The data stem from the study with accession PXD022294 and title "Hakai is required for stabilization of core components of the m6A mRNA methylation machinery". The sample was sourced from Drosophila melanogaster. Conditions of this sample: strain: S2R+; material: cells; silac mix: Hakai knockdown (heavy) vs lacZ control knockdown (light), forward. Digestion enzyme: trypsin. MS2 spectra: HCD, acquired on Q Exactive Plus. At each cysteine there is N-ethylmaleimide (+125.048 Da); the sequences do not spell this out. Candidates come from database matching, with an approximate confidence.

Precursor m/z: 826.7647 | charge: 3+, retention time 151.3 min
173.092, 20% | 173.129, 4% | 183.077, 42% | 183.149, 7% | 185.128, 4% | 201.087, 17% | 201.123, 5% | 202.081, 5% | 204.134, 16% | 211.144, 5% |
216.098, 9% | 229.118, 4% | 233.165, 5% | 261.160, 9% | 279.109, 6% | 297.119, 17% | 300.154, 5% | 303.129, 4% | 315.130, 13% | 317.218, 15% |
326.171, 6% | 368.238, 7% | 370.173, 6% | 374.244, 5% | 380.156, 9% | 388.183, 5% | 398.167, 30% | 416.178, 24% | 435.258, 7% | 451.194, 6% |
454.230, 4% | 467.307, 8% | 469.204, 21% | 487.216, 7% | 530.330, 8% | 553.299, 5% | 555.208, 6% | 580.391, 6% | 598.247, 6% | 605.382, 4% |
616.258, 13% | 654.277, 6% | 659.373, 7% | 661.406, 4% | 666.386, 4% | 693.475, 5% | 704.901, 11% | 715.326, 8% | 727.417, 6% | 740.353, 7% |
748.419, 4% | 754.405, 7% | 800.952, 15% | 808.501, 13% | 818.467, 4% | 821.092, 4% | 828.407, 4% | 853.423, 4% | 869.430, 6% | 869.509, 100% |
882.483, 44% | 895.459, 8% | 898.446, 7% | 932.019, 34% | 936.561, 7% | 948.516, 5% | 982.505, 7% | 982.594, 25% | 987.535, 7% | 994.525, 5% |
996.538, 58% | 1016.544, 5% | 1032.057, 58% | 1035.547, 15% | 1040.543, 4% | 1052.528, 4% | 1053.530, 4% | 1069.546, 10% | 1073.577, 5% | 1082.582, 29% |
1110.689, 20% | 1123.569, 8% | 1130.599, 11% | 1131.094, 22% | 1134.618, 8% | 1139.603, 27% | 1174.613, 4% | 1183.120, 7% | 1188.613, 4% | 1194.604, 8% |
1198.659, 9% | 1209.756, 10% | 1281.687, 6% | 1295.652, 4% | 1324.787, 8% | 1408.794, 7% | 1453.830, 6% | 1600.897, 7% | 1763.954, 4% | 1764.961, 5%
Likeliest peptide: [Acetyl]-ASNTAEVYFEDVKIPIENVLGK (confidence 90%)
Calculated mass: 2477.2690 Da
Precursor mass error: +1.3 ppm
Explained intensity: 75%
Cleavages seen: 18 of 21
Fragment ions: 173.09 (a2) | 183.08 (b2-18) | 183.15 (int IP-28) | 201.09 (b2) | 201.12 (int EV-28) | 202.08 (int SN) | 204.13 (y2) | 211.14 (int IP) | 216.10 (int NT) | 229.12 (int EV) | 297.12 (b3-18) | 300.15 (int AEV) | 303.13 (int SNT) | 315.13 (b3) | 317.22 (y3) | 388.18 (a4) | 398.17 (b4-18) | 416.18 (b4) | 435.26 (y8^2) | 454.23 (int PIEN) | 469.20 (b5-18) | 487.22 (b5) | 530.33 (y5) | 553.30 (int PIENV) | 555.21 (int YFED) | 598.25 (b6-18) | 605.38 (y11^2) | 616.26 (b6) | 659.37 (y6) | 666.39 (int PIENVL) | 715.33 (b7) | 727.42 (y13^2) | 800.95 (y14^2) | 821.09 (precursor-17^3) | 869.51 (y8) | 882.48 (y15^2) | 932.02 (y16^2) | 982.59 (y9) | 987.54 (y17-18^2) | 996.54 (y17^2) | 1032.06 (y18^2) | 1073.58 (y19-18^2) | 1082.58 (y19^2) | 1110.69 (y10) | 1130.60 (y20-18^2) | 1131.09 (y20-17^2) | 1139.60 (y20^2) | 1174.61 (y21-17^2) | 1183.12 (y21^2) | 1209.76 (y11) | 1324.79 (y12) | 1453.83 (y13) | 1600.90 (y14) | 1763.95 (y15) | 1764.96 (y15+i)